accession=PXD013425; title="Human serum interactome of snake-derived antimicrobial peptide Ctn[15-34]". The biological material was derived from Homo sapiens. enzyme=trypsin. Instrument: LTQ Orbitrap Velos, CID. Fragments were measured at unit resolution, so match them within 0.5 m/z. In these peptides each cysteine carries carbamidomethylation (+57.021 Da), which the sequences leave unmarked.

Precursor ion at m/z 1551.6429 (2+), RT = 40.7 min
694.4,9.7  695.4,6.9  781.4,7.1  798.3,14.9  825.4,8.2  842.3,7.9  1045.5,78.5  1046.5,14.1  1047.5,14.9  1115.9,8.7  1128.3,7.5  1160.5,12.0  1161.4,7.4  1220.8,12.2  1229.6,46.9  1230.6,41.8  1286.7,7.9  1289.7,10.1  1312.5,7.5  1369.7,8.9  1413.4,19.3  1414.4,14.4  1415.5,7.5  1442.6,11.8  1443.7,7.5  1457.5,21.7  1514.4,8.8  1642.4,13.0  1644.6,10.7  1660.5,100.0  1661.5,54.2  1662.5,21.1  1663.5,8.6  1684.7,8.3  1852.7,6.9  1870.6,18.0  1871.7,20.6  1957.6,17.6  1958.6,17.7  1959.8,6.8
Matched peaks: 694.4 y6, 825.4 y7, 1045.5 y9, 1160.5 y10, 1289.7 y11, 1660.5 y14, 1870.6 y16, 1957.6 y17, 1229.6 y21++, 1442.6 b13, 1852.7 y16-H2O, 1369.7 y24-H2O++, 1128.3 b10-NH3, 1312.5 b12-NH3, 1046.5 y9 isotope, 1161.4 y10 isotope, 1443.7 b13 isotope, 1661.5 y14 isotope, 1871.7 y16 isotope, 1958.6 y17 isotope
Leading candidate: SCVNAIPDQCSPLPCNEDGYMSCKDGK
Confidence: 0.90
Other candidates: none
Calculated mass: 3101.2657 Da; Error: +1.8 ppm; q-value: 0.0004; Stretches of unproven order: S1-I6, P7-C10, P12-L13, P14-N16, G19-Y20, S22-K27